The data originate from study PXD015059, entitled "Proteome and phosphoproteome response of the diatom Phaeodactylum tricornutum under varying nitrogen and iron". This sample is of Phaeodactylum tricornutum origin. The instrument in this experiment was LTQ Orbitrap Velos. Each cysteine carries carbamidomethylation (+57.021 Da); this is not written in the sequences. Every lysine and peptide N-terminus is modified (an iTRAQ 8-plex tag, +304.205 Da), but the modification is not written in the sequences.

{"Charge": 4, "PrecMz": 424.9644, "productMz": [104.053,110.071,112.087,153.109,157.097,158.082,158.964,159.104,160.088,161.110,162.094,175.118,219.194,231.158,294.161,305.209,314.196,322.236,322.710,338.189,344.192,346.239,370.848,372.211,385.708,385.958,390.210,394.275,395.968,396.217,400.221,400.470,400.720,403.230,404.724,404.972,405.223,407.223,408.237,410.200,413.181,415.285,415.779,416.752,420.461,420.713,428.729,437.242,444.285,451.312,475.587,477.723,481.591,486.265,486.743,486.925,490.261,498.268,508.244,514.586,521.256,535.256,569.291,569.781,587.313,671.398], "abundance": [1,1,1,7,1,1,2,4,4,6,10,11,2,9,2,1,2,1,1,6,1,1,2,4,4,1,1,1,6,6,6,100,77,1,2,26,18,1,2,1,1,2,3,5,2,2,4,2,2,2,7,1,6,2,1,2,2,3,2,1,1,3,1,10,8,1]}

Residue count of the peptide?
It contains 11 residues.

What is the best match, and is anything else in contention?
RPS(+79.97)NDRPSLDR
Confidence: 99%

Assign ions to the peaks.
112.087,Imm-R-NH3
175.118,y1
231.158,b1++
294.161,y5++
305.209,cleaved tag
314.196,b3-H3PO4++
370.848,b6+++
372.211,y6++
400.470,parent-H3PO4++++
400.720,parent-H3PO4++++ 13C
403.230,y3
420.461,parent-H2O++++
420.713,parent-NH3++++
428.729,b5-H3PO4++
477.723,b5++
486.743,y8++
490.261,y4
508.244,b10+++
521.256,y9-H3PO4++
569.291,y5-H2O
569.781,y10-H3PO4++
587.313,y5